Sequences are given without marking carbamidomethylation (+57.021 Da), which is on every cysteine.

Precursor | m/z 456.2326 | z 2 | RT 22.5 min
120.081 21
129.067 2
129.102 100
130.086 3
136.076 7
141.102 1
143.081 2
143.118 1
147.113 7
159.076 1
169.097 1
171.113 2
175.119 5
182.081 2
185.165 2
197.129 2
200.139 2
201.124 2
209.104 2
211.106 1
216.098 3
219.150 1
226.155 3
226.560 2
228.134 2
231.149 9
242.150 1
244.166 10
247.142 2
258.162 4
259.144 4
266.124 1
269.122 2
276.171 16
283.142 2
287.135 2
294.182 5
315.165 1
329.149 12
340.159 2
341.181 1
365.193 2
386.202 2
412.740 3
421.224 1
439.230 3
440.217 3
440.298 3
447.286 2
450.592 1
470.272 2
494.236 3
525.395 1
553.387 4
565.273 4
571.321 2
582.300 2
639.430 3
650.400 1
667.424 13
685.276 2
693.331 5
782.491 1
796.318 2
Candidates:
#1 AHGVEAQLS	60%
Neutral mass: 910.451 Da
Peaks accounted for: b2 (209.10), b3 (266.12), b4 (365.19), b5 (494.24), b6 (565.27), b6++ (283.14), b7 (693.33), y2-H2O (201.12)

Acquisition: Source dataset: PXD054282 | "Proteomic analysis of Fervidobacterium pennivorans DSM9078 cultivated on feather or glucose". Sample: Fervidobacterium pennivorans DSM 9078. Conditions of this sample: strain: DSM 9078; genome: CP003260. Protease used: trypsin. Recorded on Orbitrap Exploris 480.